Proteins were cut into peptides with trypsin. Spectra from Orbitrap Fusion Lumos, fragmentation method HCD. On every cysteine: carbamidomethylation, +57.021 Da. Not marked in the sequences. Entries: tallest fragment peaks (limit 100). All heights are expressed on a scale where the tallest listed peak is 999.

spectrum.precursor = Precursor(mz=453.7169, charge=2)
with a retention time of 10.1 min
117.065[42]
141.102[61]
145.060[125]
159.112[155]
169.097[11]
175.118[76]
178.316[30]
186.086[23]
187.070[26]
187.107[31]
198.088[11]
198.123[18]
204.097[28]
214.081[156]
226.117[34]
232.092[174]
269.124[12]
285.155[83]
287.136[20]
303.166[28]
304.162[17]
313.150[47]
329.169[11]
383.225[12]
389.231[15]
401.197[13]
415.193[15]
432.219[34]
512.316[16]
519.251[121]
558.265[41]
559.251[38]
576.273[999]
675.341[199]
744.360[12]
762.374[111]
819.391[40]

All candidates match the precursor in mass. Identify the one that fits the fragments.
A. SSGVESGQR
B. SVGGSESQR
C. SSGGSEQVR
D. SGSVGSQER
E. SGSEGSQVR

The answer is SGSVGSQER, option D.

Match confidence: almost certain
Annotation:
175.118 → y1
304.162 → y2
432.219 → y3
519.251 → y4
576.273 → y5
675.341 → y6
762.374 → y7
819.391 → y8
145.060 → b2
232.092 → b3
287.136 → y2-NH3
415.193 → y3-NH3
558.265 → y5-H2O
559.251 → y5-NH3
329.169 → y6-H2O++
744.360 → y7-H2O
401.197 → y8-H2O++
214.081 → b3-H2O
313.150 → b4-H2O
117.065 → a2
204.097 → a3
159.112 → internal SV-CO
169.097 → internal SV-H2O
187.107 → internal SV